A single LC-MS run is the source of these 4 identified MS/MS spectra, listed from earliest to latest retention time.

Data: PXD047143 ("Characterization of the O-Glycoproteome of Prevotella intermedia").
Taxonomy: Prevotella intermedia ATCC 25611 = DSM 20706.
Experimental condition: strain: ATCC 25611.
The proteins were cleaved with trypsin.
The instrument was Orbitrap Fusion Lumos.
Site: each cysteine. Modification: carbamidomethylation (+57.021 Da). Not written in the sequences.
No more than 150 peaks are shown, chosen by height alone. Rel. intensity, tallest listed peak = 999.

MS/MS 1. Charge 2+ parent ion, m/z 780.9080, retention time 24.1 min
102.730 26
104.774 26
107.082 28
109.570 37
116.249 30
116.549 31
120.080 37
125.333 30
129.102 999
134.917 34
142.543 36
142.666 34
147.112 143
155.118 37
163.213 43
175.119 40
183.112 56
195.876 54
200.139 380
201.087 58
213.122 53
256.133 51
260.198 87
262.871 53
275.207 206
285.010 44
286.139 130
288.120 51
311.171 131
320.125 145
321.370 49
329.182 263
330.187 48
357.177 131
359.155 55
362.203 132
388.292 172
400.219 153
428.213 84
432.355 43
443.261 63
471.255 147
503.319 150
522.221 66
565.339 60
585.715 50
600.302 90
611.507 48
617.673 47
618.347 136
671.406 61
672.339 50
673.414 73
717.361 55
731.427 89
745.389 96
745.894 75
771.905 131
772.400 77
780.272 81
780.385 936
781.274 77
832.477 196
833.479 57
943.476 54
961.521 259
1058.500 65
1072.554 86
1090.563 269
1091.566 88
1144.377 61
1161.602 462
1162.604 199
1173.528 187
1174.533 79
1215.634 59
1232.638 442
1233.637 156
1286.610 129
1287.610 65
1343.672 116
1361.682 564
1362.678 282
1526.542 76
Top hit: AKEAAEETIDDIKK [0.99]
Intensity explained: 69%; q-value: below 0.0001
Identified fragments:
y1-18: 129.102
y1: 147.112
b2-17: 183.112
b2: 200.139
internal-EA: 201.087
y2: 275.207
b3-18: 311.171
b3: 329.182
b3 isotope: 330.187
y3: 388.292
b4: 400.219
a5: 443.261
b5: 471.255
y4: 503.319
b6: 600.302
y5: 618.347
y12-18^2: 672.339
y6: 731.427
y13^2: 745.389
y13^2 isotope: 745.894
precursor-18^2: 771.905
precursor-18^2 isotope: 772.400
y7: 832.477
y7 isotope: 833.479
b9: 943.476
y8: 961.521
b10: 1058.500
y9-18: 1072.554
y9: 1090.563
y9 isotope: 1091.566
y10: 1161.602
y10 isotope: 1162.604
b11: 1173.528
b11 isotope: 1174.533
y11: 1232.638
y11 isotope: 1233.637
b12: 1286.610
b12 isotope: 1287.610
y12-18: 1343.672
y12: 1361.682
y12 isotope: 1362.678

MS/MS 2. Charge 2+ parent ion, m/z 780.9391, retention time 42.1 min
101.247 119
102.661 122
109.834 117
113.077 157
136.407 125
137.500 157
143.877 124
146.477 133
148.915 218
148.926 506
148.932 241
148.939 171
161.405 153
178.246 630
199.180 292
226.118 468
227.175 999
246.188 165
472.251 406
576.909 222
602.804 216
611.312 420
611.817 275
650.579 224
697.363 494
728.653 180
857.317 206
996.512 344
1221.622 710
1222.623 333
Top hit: ILIPQIDAPQPNNK [0.90]
Intensity explained: 56%; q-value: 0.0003
Identified fragments:
a2: 199.180
internal-PQ: 226.118
b2: 227.175
y4: 472.251
y11-17^2: 602.804
y11^2: 611.312
y11^2 isotope: 611.817
y6: 697.363
y9: 996.512
y11: 1221.622
y11 isotope: 1222.623

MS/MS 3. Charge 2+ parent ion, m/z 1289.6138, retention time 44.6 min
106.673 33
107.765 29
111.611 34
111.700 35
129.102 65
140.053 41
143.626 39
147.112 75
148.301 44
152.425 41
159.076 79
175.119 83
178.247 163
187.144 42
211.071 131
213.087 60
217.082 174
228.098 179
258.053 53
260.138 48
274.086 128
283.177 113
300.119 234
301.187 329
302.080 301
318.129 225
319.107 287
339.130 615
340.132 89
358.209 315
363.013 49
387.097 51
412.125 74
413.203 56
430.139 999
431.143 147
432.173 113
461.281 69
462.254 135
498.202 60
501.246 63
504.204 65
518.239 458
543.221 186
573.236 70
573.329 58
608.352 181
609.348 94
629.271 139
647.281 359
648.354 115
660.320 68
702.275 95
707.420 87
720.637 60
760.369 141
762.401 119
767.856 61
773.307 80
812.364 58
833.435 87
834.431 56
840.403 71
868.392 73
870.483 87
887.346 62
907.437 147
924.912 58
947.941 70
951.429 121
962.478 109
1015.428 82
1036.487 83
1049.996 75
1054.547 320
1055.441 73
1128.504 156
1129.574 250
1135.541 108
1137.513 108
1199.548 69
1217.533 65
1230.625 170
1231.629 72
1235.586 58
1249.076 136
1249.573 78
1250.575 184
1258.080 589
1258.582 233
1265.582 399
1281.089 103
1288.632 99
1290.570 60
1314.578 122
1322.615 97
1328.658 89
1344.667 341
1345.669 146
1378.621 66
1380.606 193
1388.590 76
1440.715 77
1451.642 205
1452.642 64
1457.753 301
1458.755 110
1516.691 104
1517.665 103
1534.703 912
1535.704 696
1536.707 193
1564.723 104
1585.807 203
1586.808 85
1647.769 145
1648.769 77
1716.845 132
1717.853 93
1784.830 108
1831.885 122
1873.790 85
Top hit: SETISTQDMQLNTGW[Oxidation]YVFGTKR [0.99]
Intensity explained: 25%
Identified fragments:
y1: 175.119
b2: 217.082
b3-18: 300.119
b3: 318.129
b4-18: 413.203
internal-STQD: 432.173
y4: 461.281
b5: 518.239
y5: 608.352
y6: 707.420
y7: 870.483
y15-18^2: 907.437
y8-18: 1054.547
y9: 1129.574
b11-17: 1217.533
y10: 1230.625
y10 isotope: 1231.629
precursor-17^2: 1281.089
y11: 1344.667
y11 isotope: 1345.669
y12-17: 1440.715
y12: 1457.753
y12 isotope: 1458.755
y13: 1585.807
y13 isotope: 1586.808
y14: 1716.845
y14 isotope: 1717.853
y15: 1831.885
Likely co-fragmented peptide: WTESVQHM[Oxidation]IADGATEFIECGPGK (2+, m/z 1290.09): y1 147.112, y3 301.187, y4 358.209, b4 504.204, y6 647.281, y7 760.369, b7 868.392, b8 1015.428, b10 1199.548, y12 1265.582, b11 1314.578, y13 1380.606, y14 1451.642, y15 1564.723

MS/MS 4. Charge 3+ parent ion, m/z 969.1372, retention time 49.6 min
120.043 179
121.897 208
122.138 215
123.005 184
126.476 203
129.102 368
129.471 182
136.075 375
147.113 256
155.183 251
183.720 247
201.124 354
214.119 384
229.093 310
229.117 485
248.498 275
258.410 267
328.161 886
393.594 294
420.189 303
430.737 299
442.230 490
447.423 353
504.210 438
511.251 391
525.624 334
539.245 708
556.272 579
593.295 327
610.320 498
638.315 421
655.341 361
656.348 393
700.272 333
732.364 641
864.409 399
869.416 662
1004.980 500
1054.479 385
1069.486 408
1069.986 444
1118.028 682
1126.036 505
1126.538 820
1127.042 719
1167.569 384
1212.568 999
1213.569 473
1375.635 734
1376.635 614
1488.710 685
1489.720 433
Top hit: LDVNNVIETYQQLYNQTHNQNTQK [0.99]
Intensity explained: 68%; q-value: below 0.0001
Identified fragments:
y1-18: 129.102
immonium Y: 136.075
y1: 147.113
a2: 201.124
internal-VN: 214.119
internal-NN: 229.093
b2: 229.117
internal-VNN: 328.161
internal-YQQ: 420.189
b4: 442.230
b5-17: 539.245
b5: 556.272
b6-17: 638.315
b6: 655.341
y6: 732.364
y14-17^2: 864.409
y7: 869.416
y16^2: 1004.980
y17^2: 1069.486
y17^2 isotope: 1069.986
y18^2: 1126.036
y18^2 isotope: 1126.538
y18^2 2nd isotope: 1127.042
y10: 1212.568
y10 isotope: 1213.569
y11: 1375.635
y11 isotope: 1376.635
y12: 1488.710
y12 isotope: 1489.720